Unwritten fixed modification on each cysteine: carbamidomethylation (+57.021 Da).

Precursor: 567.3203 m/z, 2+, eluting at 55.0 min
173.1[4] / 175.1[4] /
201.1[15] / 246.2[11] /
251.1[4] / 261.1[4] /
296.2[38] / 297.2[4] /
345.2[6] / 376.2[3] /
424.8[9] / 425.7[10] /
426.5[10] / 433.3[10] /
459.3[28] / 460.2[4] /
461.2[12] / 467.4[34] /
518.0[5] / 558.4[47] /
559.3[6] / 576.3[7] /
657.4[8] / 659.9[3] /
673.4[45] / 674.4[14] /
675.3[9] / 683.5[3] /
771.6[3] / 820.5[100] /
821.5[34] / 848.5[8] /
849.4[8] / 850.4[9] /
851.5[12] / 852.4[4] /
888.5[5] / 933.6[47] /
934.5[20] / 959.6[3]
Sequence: VTIFDVNVAR
ID confidence: confident, 99%
Molecular formula: C51H84N14O15
Monoisotopic mass: 1132.6241 Da
Precursor error: +1.8 ppm
Intensity explained: 75%
Taxon: Cutibacterium granulosum
Annotated peaks: 173.1: a_2, 175.1: y_1, 201.1: b_2, 246.2: y_2, 296.2: b_3-H2O, 345.2: y_3, 433.3: a_4, 459.3: y_4, 460.2: y_4 isotope, 461.2: b_4, 467.4: y_8++, 518.0: y_9++, 576.3: b_5, 657.4: b_6-H2O, 673.4: y_6, 674.4: y_6 isotope, 771.6: b_7-H2O, 820.5: y_7, 821.5: y_7 isotope, 888.5: b_8, 933.6: y_8, 934.5: y_8 isotope, 959.6: b_9

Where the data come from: The sample material stems from Cutibacterium granulosum DSM 20700. Proteins were cut into peptides with trypsin. Instrument: Orbitrap Fusion Lumos (fragmentation by CID). Fragment masses are of low resolution, good to about 0.5 m/z.